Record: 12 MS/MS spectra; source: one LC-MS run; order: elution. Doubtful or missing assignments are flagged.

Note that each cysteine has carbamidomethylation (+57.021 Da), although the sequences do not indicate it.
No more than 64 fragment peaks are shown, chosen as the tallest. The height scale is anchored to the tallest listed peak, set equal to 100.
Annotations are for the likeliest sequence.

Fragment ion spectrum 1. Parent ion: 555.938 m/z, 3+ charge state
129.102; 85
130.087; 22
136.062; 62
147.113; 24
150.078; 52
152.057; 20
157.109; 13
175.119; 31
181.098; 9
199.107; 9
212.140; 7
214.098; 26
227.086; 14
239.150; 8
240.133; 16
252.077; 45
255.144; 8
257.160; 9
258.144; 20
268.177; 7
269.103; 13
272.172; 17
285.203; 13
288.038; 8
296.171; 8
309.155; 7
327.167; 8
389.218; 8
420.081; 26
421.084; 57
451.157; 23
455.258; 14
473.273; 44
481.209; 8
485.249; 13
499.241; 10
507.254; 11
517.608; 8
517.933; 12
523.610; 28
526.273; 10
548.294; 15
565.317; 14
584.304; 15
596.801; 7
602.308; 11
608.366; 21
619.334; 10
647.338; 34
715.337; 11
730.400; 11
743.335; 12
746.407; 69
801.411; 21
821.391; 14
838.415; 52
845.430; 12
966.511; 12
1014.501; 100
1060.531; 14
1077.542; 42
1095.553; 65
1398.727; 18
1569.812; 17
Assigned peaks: 129.102 -> y1-H2O, 130.087 -> y1-NH3, 147.113 -> y1, 257.160 -> y2-H2O, 258.144 -> y2-NH3, 268.177 -> b2-NH3, 285.203 -> b2, 309.155 -> internal PTQ-H2O, 327.167 -> internal PTQ, 455.258 -> y4-H2O, 473.273 -> y4, 565.317 -> b5-H3PO4, 584.304 -> y5-H2O, 596.801 -> b11-H3PO4^2, 602.308 -> y5, 647.338 -> b12-H3PO4^2, 730.400 -> y6, 838.415 -> b8-H3PO4, 845.430 -> y7, 966.511 -> b9-H3PO4, 1095.553 -> b10-H3PO4
Peptide call: RKPS[Phospho]NASDKEPTQK, medium / RKPSNAS[Phospho]DKEPTQK, very low
Same sequence; the site is what is uncertain.
Source protein: SAM and SH3 domain-containing protein 3 (Sash3, Q8K352)

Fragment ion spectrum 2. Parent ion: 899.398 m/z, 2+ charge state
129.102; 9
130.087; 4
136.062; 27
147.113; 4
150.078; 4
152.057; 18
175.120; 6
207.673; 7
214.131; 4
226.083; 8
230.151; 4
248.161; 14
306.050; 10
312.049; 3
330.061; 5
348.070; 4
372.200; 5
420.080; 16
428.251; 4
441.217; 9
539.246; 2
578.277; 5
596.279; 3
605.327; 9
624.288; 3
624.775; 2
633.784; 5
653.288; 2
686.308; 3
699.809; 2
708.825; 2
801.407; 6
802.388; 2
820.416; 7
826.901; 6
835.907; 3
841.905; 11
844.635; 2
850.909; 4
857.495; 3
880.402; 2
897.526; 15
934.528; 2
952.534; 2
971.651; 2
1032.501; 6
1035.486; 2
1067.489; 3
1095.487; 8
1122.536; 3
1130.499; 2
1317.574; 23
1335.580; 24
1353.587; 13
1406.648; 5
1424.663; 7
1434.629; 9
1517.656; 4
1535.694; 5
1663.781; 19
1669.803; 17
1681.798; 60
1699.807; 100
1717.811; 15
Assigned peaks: 129.102 -> y1-H2O, 130.087 -> y1-NH3, 147.113 -> y1, 214.131 -> b2, 230.151 -> y2-H2O, 248.161 -> y2, 372.200 -> b4, 441.217 -> b5-H3PO4, 578.277 -> b6-H3PO4, 605.327 -> y7, 633.784 -> b14-H3PO4^2, 820.416 -> y9, 880.402 -> b9-H3PO4, 1095.487 -> b11-H3PO4, 1122.536 -> y12, 1353.587 -> b15-H3PO4
Peptide call: GRASS[Phospho]HSSQSQGGGSVTK, fairly high
PTMs: phosphorylation on S5
Molecular formula: C66H113N26O31P
Cleavages seen: 7 of 17
Source protein: Prelamin-A/C (Lmna, P48678)
Stretches of unproven order: G1-R2, A3-S4, S5-H6, S7-Q9, S10-Q11, G12-V16

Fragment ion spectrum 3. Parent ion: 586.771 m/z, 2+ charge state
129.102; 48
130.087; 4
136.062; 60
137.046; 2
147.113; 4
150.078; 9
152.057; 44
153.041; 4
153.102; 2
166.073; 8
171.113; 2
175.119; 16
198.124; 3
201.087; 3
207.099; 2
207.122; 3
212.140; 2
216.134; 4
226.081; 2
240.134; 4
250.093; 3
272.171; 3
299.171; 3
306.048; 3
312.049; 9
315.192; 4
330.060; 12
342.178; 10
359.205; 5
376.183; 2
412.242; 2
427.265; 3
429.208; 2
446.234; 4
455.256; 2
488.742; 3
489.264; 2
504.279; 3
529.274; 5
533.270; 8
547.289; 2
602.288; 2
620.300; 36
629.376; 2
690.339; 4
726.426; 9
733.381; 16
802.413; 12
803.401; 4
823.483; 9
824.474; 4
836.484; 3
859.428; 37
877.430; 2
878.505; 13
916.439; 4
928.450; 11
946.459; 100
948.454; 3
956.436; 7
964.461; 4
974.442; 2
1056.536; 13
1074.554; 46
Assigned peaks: 175.119 -> y1, 198.124 -> b2-H2O, 216.134 -> b2, 342.178 -> b4-H3PO4, 359.205 -> y3, 429.208 -> y4-NH3, 446.234 -> y4, 455.256 -> b5-H3PO4, 533.270 -> y5, 602.288 -> y6-H2O, 620.300 -> y6, 733.381 -> y7, 802.413 -> y8-H3PO4, 859.428 -> y9-H3PO4, 946.459 -> y10-H3PO4
Peptide call: KSGS[Phospho]ISSSPSR, high
PTMs: phosphorylation on S4
Molecular formula: C43H78N15O21P
Cleavages seen: 7 of 10
Source protein: Delta(14)-sterol reductase LBR (Lbr, Q3U9G9)
Stretches of unproven order: K1-S2, G3-S4, P9-S10

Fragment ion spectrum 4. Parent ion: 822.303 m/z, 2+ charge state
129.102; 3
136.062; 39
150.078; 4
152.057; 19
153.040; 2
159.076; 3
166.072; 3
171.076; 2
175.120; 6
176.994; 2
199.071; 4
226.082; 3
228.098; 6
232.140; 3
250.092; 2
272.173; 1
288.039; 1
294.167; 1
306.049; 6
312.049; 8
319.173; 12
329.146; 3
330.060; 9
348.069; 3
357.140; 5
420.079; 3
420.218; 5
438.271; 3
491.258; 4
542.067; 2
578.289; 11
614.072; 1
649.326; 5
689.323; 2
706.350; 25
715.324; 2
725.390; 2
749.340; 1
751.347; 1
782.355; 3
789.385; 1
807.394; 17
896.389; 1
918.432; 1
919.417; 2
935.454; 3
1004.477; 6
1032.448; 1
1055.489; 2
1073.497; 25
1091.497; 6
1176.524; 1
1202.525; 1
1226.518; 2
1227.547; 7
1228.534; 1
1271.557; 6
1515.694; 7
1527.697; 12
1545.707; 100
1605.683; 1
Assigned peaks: 159.076 -> b2, 175.120 -> y1, 228.098 -> b3-H3PO4, 232.140 -> y2, 319.173 -> y3, 357.140 -> b4-H3PO4, 420.218 -> y4, 491.258 -> y5, 578.289 -> y6, 649.326 -> y7, 689.323 -> y8-NH3, 706.350 -> y8, 789.385 -> y9-H2O, 807.394 -> y9, 918.432 -> y10-NH3, 935.454 -> y10, 1004.477 -> y11-H3PO4, 1091.497 -> y12-H3PO4
Peptide call: TGS[Phospho]ESS[Phospho]QTGASATSGR, medium / TGS[Phospho]ES[Phospho]SQTGASATSGR, very low
Same sequence; the site is what is uncertain.
Source protein: Eukaryotic translation initiation factor 4B (Eif4b, Q8BGD9)

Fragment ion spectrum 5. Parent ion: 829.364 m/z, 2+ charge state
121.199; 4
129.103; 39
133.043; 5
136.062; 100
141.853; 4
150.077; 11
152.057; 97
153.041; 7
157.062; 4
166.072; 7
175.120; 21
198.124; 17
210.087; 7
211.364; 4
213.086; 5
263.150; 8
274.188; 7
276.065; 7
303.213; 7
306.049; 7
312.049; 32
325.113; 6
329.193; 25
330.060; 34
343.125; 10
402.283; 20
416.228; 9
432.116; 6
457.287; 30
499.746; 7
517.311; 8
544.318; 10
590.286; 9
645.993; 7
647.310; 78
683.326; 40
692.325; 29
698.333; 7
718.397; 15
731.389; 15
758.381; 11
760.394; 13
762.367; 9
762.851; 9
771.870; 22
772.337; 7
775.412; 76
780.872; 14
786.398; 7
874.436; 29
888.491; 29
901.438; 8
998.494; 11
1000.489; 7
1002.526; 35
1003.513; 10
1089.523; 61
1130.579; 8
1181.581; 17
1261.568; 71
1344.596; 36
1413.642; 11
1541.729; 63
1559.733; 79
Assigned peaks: 175.120 -> y1, 198.124 -> b2-H3PO4, 329.193 -> y3, 416.228 -> y4, 590.286 -> y6, 647.310 -> y7, 760.394 -> y8, 874.436 -> y9, 1089.523 -> y11, 1261.568 -> y13, 1344.596 -> y14-H2O
Peptide call: KS[Phospho]TGDSQNLGSSSPGR, low / KST[Phospho]GDSQNLGSSSPGR, low
Same sequence; the site is what is uncertain.
Source protein: Growth arrest-specific protein 7 (Gas7, Q60780)

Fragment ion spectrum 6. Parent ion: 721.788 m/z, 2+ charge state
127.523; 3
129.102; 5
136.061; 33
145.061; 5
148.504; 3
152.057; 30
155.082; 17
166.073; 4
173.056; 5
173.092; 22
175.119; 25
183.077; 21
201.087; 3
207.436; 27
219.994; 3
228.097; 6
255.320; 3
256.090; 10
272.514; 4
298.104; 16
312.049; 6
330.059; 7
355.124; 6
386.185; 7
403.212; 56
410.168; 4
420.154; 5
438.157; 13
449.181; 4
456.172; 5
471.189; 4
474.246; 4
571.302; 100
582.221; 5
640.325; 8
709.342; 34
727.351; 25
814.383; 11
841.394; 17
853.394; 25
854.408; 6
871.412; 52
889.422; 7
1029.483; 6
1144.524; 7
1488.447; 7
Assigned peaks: 145.061 -> internal GS, 173.056 -> internal DG, 173.092 -> a2, 175.119 -> y1, 183.077 -> b2-H2O, 201.087 -> b2, 298.104 -> b3-H2O, 355.124 -> b4-H2O, 386.185 -> y3-NH3, 403.212 -> y3, 456.172 -> b5-H2O, 474.246 -> y4, 571.302 -> y5, 640.325 -> y6-H3PO4, 727.351 -> y7-H3PO4, 814.383 -> y8-H3PO4, 871.412 -> y9-H3PO4, 1029.483 -> y11-H3PO4
Peptide call: EADGTGSSS[Phospho]PAPMR, fairly high
PTMs: phosphorylation on S9
Molecular formula: C53H88N17O26PS
Cleavages seen: 5 of 13
Source protein: Coiled-coil domain-containing protein 88B (Ccdc88b, Q4QRL3)
Stretches of unproven order: E1-A2, D3-S9, P12-M13

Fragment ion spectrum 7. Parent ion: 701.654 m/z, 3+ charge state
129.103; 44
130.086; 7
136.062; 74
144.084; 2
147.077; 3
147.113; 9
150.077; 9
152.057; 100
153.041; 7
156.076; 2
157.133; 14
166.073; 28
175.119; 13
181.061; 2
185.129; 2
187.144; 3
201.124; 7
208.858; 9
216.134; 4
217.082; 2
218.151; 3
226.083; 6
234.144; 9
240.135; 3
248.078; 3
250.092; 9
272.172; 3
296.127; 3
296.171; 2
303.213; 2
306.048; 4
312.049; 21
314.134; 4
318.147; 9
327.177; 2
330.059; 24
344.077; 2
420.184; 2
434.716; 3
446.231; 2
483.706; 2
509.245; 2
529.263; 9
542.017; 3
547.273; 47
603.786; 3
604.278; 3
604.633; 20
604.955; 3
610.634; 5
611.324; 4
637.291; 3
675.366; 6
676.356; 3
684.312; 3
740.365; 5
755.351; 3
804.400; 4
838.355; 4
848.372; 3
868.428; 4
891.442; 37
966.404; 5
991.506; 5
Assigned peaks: 129.103 -> y1-H2O, 130.086 -> y1-NH3, 147.113 -> y1, 157.133 -> a2, 185.129 -> b2, 216.134 -> y2-H2O, 234.144 -> y2, 296.127 -> internal PSE-H2O, 314.134 -> internal PSE, 434.716 -> b8-H3PO4^2, 446.231 -> y8^2, 483.706 -> b8^2, 529.263 -> y5-H2O, 547.273 -> y5, 611.324 -> b6-H3PO4, 675.366 -> y6, 740.365 -> b7-H3PO4, 804.400 -> y7, 838.355 -> b7, 868.428 -> b8-H3PO4, 891.442 -> y8, 966.404 -> b8
Peptide call: ALS[Phospho]RSNEQM[Oxidation]VSEKPSESK, low / ALSRS[Phospho]NEQM[Oxidation]VSEKPSESK, low
Same sequence; the site is what is uncertain.
Source protein: Calpastatin (Cast, P51125)

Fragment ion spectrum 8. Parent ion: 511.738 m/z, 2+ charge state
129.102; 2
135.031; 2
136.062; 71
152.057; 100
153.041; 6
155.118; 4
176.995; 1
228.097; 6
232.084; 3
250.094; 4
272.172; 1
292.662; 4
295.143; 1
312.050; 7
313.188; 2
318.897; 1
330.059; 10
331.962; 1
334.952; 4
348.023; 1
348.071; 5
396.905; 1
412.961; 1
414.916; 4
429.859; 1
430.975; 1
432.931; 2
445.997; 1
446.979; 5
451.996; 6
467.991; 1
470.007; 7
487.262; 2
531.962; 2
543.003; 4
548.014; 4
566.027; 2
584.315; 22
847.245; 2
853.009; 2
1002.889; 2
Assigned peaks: 228.097 -> b3-H3PO4, 272.172 -> y2, 292.662 -> y5^2, 487.262 -> y4, 584.315 -> y5
Peptide call: TGS[Phospho]LPSQPR, medium / T[Phospho]GSLPSQPR, very low
Same sequence; the site is what is uncertain.
Source protein: AHNAK nucleoprotein 2 (Ahnak2, A0A7N9VR94)

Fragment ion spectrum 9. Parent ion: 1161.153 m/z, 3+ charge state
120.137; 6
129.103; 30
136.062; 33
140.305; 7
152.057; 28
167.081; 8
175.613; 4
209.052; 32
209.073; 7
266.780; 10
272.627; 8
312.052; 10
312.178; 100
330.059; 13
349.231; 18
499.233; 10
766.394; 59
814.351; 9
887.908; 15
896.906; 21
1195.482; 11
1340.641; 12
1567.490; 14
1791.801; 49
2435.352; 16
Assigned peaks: 312.178 -> y2, 766.394 -> y6, 887.908 -> y17-NH3^2, 1195.482 -> b12, 1791.801 -> y17
Peptide call: KGS[Phospho]FNPGDASGPEAAGS[Phospho]PPEEGGTSEAAPNKDHR, very low / KGSFNPGDAS[Phospho]GPEAAGS[Phospho]PPEEGGTSEAAPNKDHR, very low
Same sequence; the site is what is uncertain.

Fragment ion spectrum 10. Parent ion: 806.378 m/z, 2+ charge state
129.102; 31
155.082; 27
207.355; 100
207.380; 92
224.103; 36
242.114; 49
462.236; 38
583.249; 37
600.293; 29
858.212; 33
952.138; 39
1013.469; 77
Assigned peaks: 129.102 -> y1-H2O, 155.082 -> b2, 224.103 -> b3-H2O, 242.114 -> b3, 462.236 -> y4
Peptide call: GPSLKGDLGASS[Phospho]PSMK, very low / GPS[Phospho]LKGDLGASSPSMK, very low / GPSLKGDLGAS[Phospho]SPSMK, very low
Same sequence; the site is what is uncertain.

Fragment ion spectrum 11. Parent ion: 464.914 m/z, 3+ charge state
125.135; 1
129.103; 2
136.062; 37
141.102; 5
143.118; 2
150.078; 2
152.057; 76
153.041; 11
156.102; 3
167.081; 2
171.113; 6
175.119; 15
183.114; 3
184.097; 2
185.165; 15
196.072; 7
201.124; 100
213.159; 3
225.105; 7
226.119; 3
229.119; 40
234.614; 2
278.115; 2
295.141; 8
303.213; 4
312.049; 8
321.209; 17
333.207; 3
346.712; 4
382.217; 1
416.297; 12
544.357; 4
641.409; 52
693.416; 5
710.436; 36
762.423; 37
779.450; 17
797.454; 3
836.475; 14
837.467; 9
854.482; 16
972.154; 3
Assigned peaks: 143.118 -> internal LG-CO, 171.113 -> internal LG, 175.119 -> y1, 185.165 -> internal LV-CO, 201.124 -> a2, 213.159 -> internal LV, 226.119 -> internal PQ, 229.119 -> b2, 303.213 -> y2, 321.209 -> y5^2, 416.297 -> y3, 544.357 -> y4, 641.409 -> y5, 710.436 -> y6-H3PO4, 854.482 -> y8-H3PO4
Peptide call: DLVLGSS[Phospho]PQLKR, fairly high / DLVLGS[Phospho]SPQLKR, very low
Same sequence; the site is what is uncertain.
PTMs: phosphorylation on S7
Molecular formula: C57H102N17O21P
Cleavages seen: 6 of 11
Source protein: Ankyrin repeat domain-containing protein SOWAHC (Sowahc, Q8C0J6)
Stretches of unproven order: D1-L2, V3-S7

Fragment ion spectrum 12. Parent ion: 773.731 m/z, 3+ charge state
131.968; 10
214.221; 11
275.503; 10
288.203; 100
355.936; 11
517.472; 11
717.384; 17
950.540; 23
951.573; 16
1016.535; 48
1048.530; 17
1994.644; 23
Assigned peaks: 288.203 -> y2, 717.384 -> y7, 950.540 -> b10-H3PO4, 1016.535 -> y10, 1048.530 -> b10
Peptide call: TVIRLPS[Phospho]GSGPASPTTGSAVDIR, very low / TVIRLPSGS[Phospho]GPASPTTGSAVDIR, very low / T[Phospho]VIRLPSGSGPASPTTGSAVDIR, very low
Same sequence; the site is what is uncertain.

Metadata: The sample under study is from Mus musculus. The sample was digested using trypsin. The data come from Q Exactive HF.